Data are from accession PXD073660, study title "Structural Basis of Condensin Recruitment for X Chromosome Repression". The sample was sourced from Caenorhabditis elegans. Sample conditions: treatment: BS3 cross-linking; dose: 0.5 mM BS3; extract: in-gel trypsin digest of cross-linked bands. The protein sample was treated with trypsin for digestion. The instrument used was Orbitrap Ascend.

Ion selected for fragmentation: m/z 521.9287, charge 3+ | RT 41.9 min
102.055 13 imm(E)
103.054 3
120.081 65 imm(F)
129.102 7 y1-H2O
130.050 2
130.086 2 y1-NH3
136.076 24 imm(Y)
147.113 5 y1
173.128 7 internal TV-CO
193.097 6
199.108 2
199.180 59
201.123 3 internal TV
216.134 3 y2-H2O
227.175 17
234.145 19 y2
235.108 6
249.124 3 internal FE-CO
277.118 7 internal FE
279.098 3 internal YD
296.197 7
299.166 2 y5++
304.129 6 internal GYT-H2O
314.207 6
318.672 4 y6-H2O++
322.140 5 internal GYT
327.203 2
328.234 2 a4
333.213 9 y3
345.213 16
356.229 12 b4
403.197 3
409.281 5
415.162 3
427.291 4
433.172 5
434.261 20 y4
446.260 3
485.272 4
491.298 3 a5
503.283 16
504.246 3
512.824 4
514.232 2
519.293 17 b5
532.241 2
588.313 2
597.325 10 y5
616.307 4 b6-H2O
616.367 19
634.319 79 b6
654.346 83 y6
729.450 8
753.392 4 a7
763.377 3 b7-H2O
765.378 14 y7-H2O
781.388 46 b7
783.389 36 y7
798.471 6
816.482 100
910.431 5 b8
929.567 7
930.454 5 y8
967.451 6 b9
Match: KGGLYDFEGYTVSK - near certain, 99%
Mass error: +1.7 ppm
Bonds covered: 10 of 13
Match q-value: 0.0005
Protein's organism: Caenorhabditis elegans
Neutral mass: 1562.764 Da
Order taken from the database: K1-L4